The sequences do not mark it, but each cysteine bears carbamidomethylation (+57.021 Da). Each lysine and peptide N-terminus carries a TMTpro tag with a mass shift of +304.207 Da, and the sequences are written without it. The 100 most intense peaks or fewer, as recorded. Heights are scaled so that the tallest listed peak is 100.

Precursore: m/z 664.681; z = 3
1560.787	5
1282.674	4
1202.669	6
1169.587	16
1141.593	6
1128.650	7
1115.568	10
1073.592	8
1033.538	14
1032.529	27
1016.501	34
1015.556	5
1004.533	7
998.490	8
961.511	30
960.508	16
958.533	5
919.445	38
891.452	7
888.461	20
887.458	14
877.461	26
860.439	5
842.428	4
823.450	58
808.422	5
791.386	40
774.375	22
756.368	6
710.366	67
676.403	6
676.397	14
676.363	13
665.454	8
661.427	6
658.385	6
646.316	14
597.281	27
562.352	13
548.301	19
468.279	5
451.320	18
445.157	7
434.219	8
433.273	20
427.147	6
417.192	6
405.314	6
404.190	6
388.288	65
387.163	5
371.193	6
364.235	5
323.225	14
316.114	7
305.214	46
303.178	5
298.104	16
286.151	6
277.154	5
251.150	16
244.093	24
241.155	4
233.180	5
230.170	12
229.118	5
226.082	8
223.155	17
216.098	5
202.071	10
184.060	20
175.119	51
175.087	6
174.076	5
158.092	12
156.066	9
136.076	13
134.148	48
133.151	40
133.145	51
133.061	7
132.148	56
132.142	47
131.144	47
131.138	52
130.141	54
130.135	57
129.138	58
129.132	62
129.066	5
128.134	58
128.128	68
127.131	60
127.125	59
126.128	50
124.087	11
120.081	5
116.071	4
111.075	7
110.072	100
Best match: QDQDQLHIIYMGAR [0.99]
Modifications: only the fixed ones
Elemental formula: C80[13C]7H139N23[15N]2O26S
Intensity explained: 74%
Cleavages seen: 12 of 13
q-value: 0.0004
From protein: G protein-regulated inducer of neurite outgrowth 3 (GPRIN3, A0A9F2QWJ5)
Organism: Python bivittatus
Residues the ladder does not order: G12-A13
Explained peaks:
m/z 110.072: Imm-H
m/z 111.075: Imm-H isotope
m/z 126.128: reporter ion
m/z 127.125: reporter ion
m/z 127.131: reporter ion
m/z 128.128: reporter ion
m/z 128.134: reporter ion
m/z 129.066: internal GA
m/z 129.132: reporter ion
m/z 129.138: reporter ion
m/z 130.135: reporter ion
m/z 130.141: reporter ion
m/z 131.138: reporter ion
m/z 131.144: reporter ion
m/z 132.142: reporter ion
m/z 132.148: reporter ion
m/z 133.145: reporter ion
m/z 133.151: reporter ion
m/z 134.148: reporter ion
m/z 136.076: Imm-Y
m/z 158.092: y1-NH3
m/z 175.119: y1
m/z 216.098: internal DQ-CO
m/z 223.155: internal LH-CO
m/z 244.093: internal DQ
m/z 251.150: internal LH
m/z 277.154: internal IY
m/z 286.151: y3-NH3
m/z 303.178: y3
m/z 305.214: whole tag
m/z 364.235: internal LHI
m/z 417.192: y4-NH3
m/z 433.273: b1
m/z 434.219: y4
m/z 548.301: b2
m/z 597.281: y5
m/z 676.363: b3
m/z 710.366: y6
m/z 791.386: b4
m/z 823.450: y7
m/z 891.452: a5
m/z 919.445: b5
m/z 960.508: y8
m/z 1004.533: a6
m/z 1032.529: b6
m/z 1033.538: b6 isotope
m/z 1073.592: y9
m/z 1141.593: a7
m/z 1169.587: b7
m/z 1282.674: b8

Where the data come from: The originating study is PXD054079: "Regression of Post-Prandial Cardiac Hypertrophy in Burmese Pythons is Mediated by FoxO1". Organism: Python bivittatus. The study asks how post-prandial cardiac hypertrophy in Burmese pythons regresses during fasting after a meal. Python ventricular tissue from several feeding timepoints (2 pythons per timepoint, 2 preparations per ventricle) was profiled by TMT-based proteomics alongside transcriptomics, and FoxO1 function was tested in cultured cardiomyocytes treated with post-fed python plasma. Experimental condition: material: heart ventricle tissue; mixed: pooled feeding timepoints (TMT multiplex). Enzyme used for proteolysis: trypsin. Spectrometer: Q Exactive HF-X. The software merged each recognised isotope cluster into one peak at charge 1.